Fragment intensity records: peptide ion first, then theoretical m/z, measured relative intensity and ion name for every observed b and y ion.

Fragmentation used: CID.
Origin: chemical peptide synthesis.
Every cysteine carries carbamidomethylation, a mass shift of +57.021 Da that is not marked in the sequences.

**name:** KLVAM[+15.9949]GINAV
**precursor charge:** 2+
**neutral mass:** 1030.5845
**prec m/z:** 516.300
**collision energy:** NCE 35
      M/Z rel_int % annotation
-----------------------------
  189.123         3       y2+
  242.186         1       b2+
  303.166         7       y3+
  341.255        11       b3+
  412.292         7       b4+
  422.241         7      b8++
  457.760       100      b9++
  473.272         4       y5+
  559.327         8       b5+
  620.307         4       y6+
  691.344        11       y7+
  729.433        16       b7+
  790.413         1       y8+
  843.476        11       b8+
  914.513        13       b9+

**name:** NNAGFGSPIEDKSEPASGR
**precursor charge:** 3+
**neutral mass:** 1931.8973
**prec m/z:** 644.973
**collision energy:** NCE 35
      M/Z rel_int % annotation
-----------------------------
  229.093         8       b2+
  244.135         2      y5++
  300.130        10       b3+
  357.152         2       b4+
  416.220         1      y8++
  473.733         2      y9++
  487.262        15       y5+
  504.220         5       b5+
  538.254         2     y10++
  616.305         1       y6+
  686.839         4     y13++
  703.337         2       y7+
  715.350        69     y14++
  723.828         4     b14++
  788.884        23     y15++
  817.394       100     y16++
  831.432         2       y8+
  852.913        57     y17++

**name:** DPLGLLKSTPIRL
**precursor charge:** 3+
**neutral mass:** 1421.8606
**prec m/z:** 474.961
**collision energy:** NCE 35
      M/Z rel_int % annotation
-----------------------------
  213.087         3       b2+
  249.674        16      y4++
  300.197         2      y5++
  326.171        11       b3+
  343.713         2      y6++
  369.231        11      b7++
  383.193         3       b4+
  401.287         3       y3+
  407.761         3      y7++
  412.747         3      b8++
  463.271       100      b9++
  464.303         9      y8++
  496.277         6       b5+
  498.340        48       y4+
  511.798         1     b10++
  520.845         7      y9++
  549.356        54     y10++
  599.388         2       y5+
  605.898        21     y11++
  609.361        11       b6+
  646.390         3     b12++
  686.420        13       y6+
  737.456         5       b7+
  824.488         1       b8+
  925.535         4       b9+

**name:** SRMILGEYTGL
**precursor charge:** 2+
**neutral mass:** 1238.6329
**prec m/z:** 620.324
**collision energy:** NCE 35
      M/Z rel_int % annotation
-----------------------------
  189.123         8       y2+
  244.140         2       b2+
  290.171        21       y3+
  375.181         2       b3+
  453.234        46       y4+
  475.742         4      b8++
  488.265        42       b4+
  526.266        36      b9++
  554.776       100     b10++
  576.808         3     y10++
  582.277         9       y5+
  601.349        70       b5+
  639.298        29       y6+
  658.370        10       b6+
  752.383        32       y7+
  787.413        68       b7+
  865.467         3       y8+
  950.476        48       b8+
  996.507         7       y9+
 1051.524        35       b9+
 1108.546        17      b10+

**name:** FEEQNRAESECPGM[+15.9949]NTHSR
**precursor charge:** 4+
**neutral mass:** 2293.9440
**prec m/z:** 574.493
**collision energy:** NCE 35
      M/Z rel_int % annotation
-----------------------------
  250.632         3      y4++
  262.151         2       y2+
  277.118        20       b2+
  359.152         1     y9+++
  399.210         3       y3+
  402.685         3      b6++
  406.161         3       b3+
  409.682         1      y7++
  431.177         2    y11+++
  438.204         4      b7++
  458.209        27      y8++
  474.191         6    y12+++
  500.258         1       y4+
  502.725         7      b8++
  534.219         2       b4+
  538.224        16      y9++
  546.241         2      b9++
  549.904         4    y14+++
  587.918         7    y15+++
  602.745         3     y10++
  610.763         3     b10++
  614.300         4       y5+
  630.604        22    y16+++
  646.261        16     y11++
  648.262         1       b5+
  673.618       100    y17+++
  690.778         5     b11++
  710.783        18     y12++
  716.633        19    y18+++
  746.301         7     y13++
  761.336         1       y6+
  767.815         2     b13++
  818.357         1       y7+
  915.410         5       y8+
  945.403         2     y16++
 1004.443         2       b8+

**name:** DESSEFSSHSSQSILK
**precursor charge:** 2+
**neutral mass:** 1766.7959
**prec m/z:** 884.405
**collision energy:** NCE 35
      M/Z rel_int % annotation
-----------------------------
  260.197         4       y2+
  332.109         3       b3+
  373.281         3       y3+
  419.141         1       b4+
  450.251         2      y8++
  460.313         6       y4+
  493.767         4      y9++
  503.691         3      b9++
  537.283         2     y10++
  548.183         6       b5+
  588.372         6       y5+
  610.817         8     y11++
  654.752         1     b12++
  675.404        26       y6+
  695.252         7       b6+
  698.268         6     b13++
  718.854        21     y13++
  754.810         4     b14++
  762.436       100       y7+
  782.284         3       b7+
  811.352         3     b15++
  826.892        55     y15++
  869.316         4       b8+
  899.495        27       y8+
  986.527        35       y9+
 1006.375        15       b9+
 1073.559        60      y10+
 1093.407        10      b10+
 1180.439         6      b11+
 1220.627        40      y11+
 1308.497         8      b12+
 1349.670         6      y12+
 1395.530         4      b13+
 1436.702         4      y13+
 1508.614        15      b14+
 1523.734         3      y14+
 1621.698        19      b15+

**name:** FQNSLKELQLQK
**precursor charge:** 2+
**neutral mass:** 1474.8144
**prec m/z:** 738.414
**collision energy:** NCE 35
      M/Z rel_int % annotation
-----------------------------
  275.171        13       y2+
  276.134        30       b2+
  379.724         2      y6++
  388.255        30       y3+
  390.177        10       b3+
  424.219         1      b7++
  443.771         3      y7++
  477.209        12       b4+
  480.761         2      b8++
  500.314         7      y8++
  516.314        25       y4+
  543.830         2      y9++
  544.790        11      b9++
  590.293        17       b5+
  600.851        93     y10++
  629.398        49       y5+
  664.880        30     y11++
  718.388         9       b6+
  758.441        72       y6+
  847.431        26       b7+
  886.536       100       y7+
  960.515        40       b8+
  999.620        42       y8+
 1086.652        42       y9+
 1088.573        45       b9+
 1200.695        77      y10+
 1201.658        90      b10+
 1328.753         2      y11+
 1329.716        30      b11+

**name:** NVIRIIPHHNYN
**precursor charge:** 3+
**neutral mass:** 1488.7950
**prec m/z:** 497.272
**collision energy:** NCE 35
      M/Z rel_int % annotation
-----------------------------
  214.119         8       b2+
  242.156         3      b4++
  296.124         5       y2+
  298.698         9      b5++
  342.646         1      y5++
  355.240        15      b6++
  391.172        14      y6++
  403.766         2      b7++
  410.167         2       y3+
  447.714         2      y7++
  472.295         3      b8++
  483.304         6       b4+
  540.825        12      b9++
  547.226         2       y4+
  596.388        36       b5+
  597.846        36     b10++
  638.849        48     y10++
  679.378       100     b11++
  684.285         2       y5+
  688.383        11     y11++
  709.472        22       b6+
  781.338        45       y6+
  943.584         2       b8+

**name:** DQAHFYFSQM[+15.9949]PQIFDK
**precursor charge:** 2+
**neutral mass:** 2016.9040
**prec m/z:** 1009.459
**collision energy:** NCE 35
      M/Z rel_int % annotation
-----------------------------
  409.208        35       y3+
  452.189        26       b4+
  522.292        13       y4+
  599.257        43       b5+
  747.404       100       y6+
  748.817        43     b12++
  762.321        52       b6+
  805.359        17     b13++
  852.398        70     y13++
  878.893        13     b14++
  887.917        30     y14++
  894.439        26       y7+
  909.389        52       b7+
  936.406        13     b15++
  951.946        52     y15++
  996.421         9       b8+
 1022.498         4       y8+
 1109.530        48       y9+
 1124.480        26       b9+
 1256.598        52      y10+
 1271.515        78      b10+
 1419.661        65      y11+
 1496.626         9      b12+
 1566.730        39      y12+
 1609.710        30      b13+
 1756.779         9      b14+
 1871.806         9      b15+

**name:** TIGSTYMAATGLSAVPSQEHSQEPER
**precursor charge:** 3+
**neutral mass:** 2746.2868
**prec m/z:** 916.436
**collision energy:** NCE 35
      M/Z rel_int % annotation
-----------------------------
  401.214         3       y3+
  441.707         2      y7++
  530.257         2       y4+
  623.304         3       b6+
  658.315         2       y5+
  662.300        51     y11++
  711.834        13     y12++
  745.348         2       y6+
  747.353        14     y13++
  754.344         2       b7+
  790.869        31     y14++
  825.381         3       b8+
  847.411        11     y15++
  875.921        51     y16++
  882.406         4       y7+
  896.418         6       b9+
  926.445        11     y17++
  961.964        47     y18++
  997.466        47      b10+
 1011.449         2       y8+
 1054.487         5      b11+
 1063.003        49     y20++
 1139.508         1       y9+
 1144.534        34     y21++
 1167.571         3      b12+
 1174.047         1     b23++
 1195.058        21     y22++
 1238.574         8     y23++
 1254.604         2      b13+
 1267.085       100     y24++
 1323.592        17      y11+
 1325.641         4      b14+
 1422.661         1      y12+
 1424.709         4      b15+

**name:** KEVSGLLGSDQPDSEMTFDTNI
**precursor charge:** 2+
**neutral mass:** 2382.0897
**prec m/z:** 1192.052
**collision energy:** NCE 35
      M/Z rel_int % annotation
-----------------------------
  357.213         2       b3+
  444.245         5       b4+
  462.219         4       y4+
  501.267         2       b5+
  609.288         6       y5+
  614.351        17       b6+
  710.336        13       y6+
  727.435        43       b7+
  771.868         3     b15++
  784.456        11       b8+
  837.388         1     b16++
  841.376         9       y7+
  871.488        12       b9+
  887.912         5     b17++
  961.446         4     b18++
  970.419         7       y8+
  986.515        37      b10+
 1018.959        23     b19++
 1057.451         9       y9+
 1069.483        23     b20++
 1114.574       100      b11+
 1126.505        42     b21++
 1172.478         2      y10+
 1269.530        65      y11+
 1326.654        15      b13+
 1397.589        16      y12+
 1413.686         8      b14+
 1512.616         5      y13+
 1542.728        22      b15+
 1599.648         5      y14+
 1656.669        33      y15+
 1673.769        24      b16+
 1769.753         9      y16+
 1774.816        18      b17+
 1921.885        14      b18+
 1939.859         2      y18+

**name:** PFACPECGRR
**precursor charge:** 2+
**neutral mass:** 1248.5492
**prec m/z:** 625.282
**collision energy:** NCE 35
      M/Z rel_int % annotation
-----------------------------
  245.128        40       b2+
  316.166        53       b3+
  331.220        13       y2+
  387.687        27      y6++
  388.242        13       y3+
  467.703        33      y7++
  476.196        67       b4+
  503.221        80      y8++
  538.226        20      b9++
  548.272       100       y4+
  573.249        53       b5+
  576.755        87      y9++
  677.315         7       y5+
  702.292        40       b6+
  774.368        73       y6+
  862.322        13       b7+
  919.344        20       b8+
  934.398        13       y7+
 1005.435        20       y8+
 1075.445        87       b9+